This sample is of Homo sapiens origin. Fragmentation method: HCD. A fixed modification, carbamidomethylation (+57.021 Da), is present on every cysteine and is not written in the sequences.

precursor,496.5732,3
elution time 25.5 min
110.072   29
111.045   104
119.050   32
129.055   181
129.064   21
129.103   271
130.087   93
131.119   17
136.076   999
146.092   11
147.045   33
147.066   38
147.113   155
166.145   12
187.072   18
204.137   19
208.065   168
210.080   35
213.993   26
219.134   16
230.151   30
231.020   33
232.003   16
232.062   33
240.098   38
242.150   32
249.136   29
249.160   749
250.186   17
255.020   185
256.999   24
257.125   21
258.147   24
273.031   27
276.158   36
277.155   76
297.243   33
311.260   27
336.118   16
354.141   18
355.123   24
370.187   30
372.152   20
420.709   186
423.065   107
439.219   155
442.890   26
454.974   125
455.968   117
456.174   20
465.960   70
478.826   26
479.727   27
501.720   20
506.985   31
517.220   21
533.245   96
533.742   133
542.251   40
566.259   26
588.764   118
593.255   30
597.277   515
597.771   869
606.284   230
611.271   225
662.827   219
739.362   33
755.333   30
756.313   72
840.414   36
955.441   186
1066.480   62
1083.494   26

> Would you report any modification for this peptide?
Yes. Modification(s): deamidation on Q11.

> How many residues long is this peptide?
The peptide has 12 residues.

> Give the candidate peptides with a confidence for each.
YIQQDTKGDYQ[Deamidated]K
P(correct): 99%

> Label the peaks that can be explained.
[(129.103, "y1-H2O"), (130.087, "y1-NH3"), (136.076, "imm(Y)"), (147.113, "y1"), (230.151, "internal TK"), (242.150, "internal IQ"), (249.160, "a2"), (257.125, "internal QQ"), (258.147, "y2-H2O"), (276.158, "y2"), (277.155, "b2"), (336.118, "internal GDY"), (370.187, "y6 2+"), (372.152, "internal QQD"), (420.709, "y7 2+"), (439.219, "y3"), (533.245, "y9-H2O 2+"), (533.742, "y9-NH3 2+"), (542.251, "y9 2+"), (593.255, "y5-H2O"), (597.277, "y10-H2O 2+"), (597.771, "b10-H2O 2+"), (606.284, "y10 2+"), (611.271, "y5"), (662.827, "y11 2+"), (739.362, "y6"), (840.414, "y7"), (955.441, "y8"), (1066.480, "y9-NH3"), (1083.494, "y9")]

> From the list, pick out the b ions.
b2.

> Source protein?
Annexin A2 (ANXA2, P07355), residues 318 to 329; the same sequence is also encoded elsewhere (other genes: 1).

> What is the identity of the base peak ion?
m/z 136.076 = imm(Y); the immonium ion of tyrosine.

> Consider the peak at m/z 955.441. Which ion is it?
Ion y8 is the peak at m/z 955.441: the last 8 residues (DTKGDYQK), charge 1+.